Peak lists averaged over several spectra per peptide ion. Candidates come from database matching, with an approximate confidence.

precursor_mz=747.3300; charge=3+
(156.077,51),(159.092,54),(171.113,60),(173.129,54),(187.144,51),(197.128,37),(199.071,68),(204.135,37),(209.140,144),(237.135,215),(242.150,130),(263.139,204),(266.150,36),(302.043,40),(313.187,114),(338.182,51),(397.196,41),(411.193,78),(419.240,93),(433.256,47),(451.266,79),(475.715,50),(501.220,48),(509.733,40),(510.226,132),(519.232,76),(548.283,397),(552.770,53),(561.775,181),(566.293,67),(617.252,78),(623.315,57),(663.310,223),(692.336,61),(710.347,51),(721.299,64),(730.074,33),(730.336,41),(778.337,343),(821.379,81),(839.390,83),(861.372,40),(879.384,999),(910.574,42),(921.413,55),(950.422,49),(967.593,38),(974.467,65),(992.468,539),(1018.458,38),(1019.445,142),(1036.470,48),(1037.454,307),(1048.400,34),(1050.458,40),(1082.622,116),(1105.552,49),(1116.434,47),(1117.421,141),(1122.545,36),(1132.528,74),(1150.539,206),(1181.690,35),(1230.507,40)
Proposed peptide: HVTLN(+0.98)GS(+79.97)EESIITDDERPF
Estimated probability: 98%
Chemical formula: C92H143N24O39P
Explained intensity: 67%
Bond coverage: 14 of 18
Peak annotations: 879.384 = y7; 992.468 = y8; 548.283 = y4; 778.337 = y6; 1037.454 = b10-H3PO4; 663.310 = y5; 237.135 = b2; 1150.539 = b11-H3PO4; 263.139 = y2; 209.140 = a2; 1117.421 = b10-H2O; 419.240 = y3; 821.379 = b8-H3PO4; 451.266 = b4; 411.193 = b8-H3PO4(2+); 519.232 = b10-H3PO4(2+); 566.293 = b5; 974.467 = y8-H2O; 692.336 = b7-H3PO4; 623.315 = b6; 338.182 = b3; 475.715 = b9-H3PO4(2+); 1105.552 = y9; 950.422 = b9-H3PO4; 433.256 = b4-H2O; 861.372 = y7-H2O; 1230.507 = b11-H2O; 1048.400 = b9

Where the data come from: Species: Escherichia coli. Which fragmentation method? HCD.